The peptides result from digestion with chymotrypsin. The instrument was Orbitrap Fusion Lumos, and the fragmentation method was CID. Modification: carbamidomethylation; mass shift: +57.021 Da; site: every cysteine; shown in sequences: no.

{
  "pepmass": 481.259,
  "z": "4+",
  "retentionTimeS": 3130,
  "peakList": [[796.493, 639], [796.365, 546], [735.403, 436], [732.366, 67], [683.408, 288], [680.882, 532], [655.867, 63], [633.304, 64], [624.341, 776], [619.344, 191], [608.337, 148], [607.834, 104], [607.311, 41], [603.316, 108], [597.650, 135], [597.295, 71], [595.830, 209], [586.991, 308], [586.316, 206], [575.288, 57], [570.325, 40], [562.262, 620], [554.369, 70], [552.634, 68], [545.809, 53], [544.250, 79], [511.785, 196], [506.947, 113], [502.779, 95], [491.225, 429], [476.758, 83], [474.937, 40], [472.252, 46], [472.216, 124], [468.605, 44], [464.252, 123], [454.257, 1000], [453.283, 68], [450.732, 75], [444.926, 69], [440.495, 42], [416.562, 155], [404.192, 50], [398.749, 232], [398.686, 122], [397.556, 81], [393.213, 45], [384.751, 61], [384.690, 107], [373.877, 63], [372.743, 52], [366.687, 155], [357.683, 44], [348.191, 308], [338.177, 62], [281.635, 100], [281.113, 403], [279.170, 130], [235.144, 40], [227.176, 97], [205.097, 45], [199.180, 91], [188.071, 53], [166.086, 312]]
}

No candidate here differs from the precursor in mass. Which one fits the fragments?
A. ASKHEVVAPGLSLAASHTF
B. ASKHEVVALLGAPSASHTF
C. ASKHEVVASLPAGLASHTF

The peptide is ASKHEVVASLPAGLASHTF (C).

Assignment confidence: 99%
Marked peaks:
- y1, 166.086
- y5²⁺, 281.635
- y6²⁺, 338.177
- y7-H2O²⁺, 357.683
- y7²⁺, 366.687
- b11³⁺, 373.877
- b12³⁺, 397.556
- y3, 404.192
- b13³⁺, 416.562
- y9²⁺, 450.732
- b14³⁺, 454.257
- parent-H2O⁴⁺, 476.758
- y4, 491.225
- b10-H2O²⁺, 502.779
- b16³⁺, 506.947
- b10²⁺, 511.785
- y5-H2O, 544.250
- b17³⁺, 552.634
- y5, 562.262
- b12²⁺, 595.830
- b13²⁺, 624.341
- b14²⁺, 680.882
- y7, 732.366